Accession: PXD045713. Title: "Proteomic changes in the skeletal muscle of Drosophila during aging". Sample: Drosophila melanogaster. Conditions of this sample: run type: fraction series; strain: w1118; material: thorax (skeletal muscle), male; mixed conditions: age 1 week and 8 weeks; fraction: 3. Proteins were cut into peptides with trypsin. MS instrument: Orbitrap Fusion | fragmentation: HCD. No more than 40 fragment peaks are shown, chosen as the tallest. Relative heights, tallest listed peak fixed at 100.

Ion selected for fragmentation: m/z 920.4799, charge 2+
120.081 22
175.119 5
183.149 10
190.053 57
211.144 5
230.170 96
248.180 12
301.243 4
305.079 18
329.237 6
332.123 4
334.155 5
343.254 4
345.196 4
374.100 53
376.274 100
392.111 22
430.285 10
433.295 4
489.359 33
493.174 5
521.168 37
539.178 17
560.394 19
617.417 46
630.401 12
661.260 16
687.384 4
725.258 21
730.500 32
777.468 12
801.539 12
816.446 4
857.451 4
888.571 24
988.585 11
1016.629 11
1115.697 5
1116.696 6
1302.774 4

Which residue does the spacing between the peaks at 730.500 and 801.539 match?
Difference 71.039, in line with alanine (A) (residue mass 71.037).

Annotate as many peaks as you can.
immonium F	120.081
b1+	190.053
cleaved tag	230.170
b2+	305.079
int(FW)	334.155
b3-H2O+	374.100
y1+	376.274
b3+	392.111
y2+	489.359
b4-H2O+	521.168
b4+	539.178
y3+	560.394
y4+	617.417
b5-CH4SO+	661.260
b5+	725.258
y5+	730.500
y6+	801.539
y7+	888.571
y8+	1016.629
y9+	1115.697
y9+ isotope	1116.696

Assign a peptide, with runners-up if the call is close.
[+42.0106]-M[+15.9949]DSFWVQSAIGAIK[+229.1629]
Confidence: 0.99
Other possibilities: -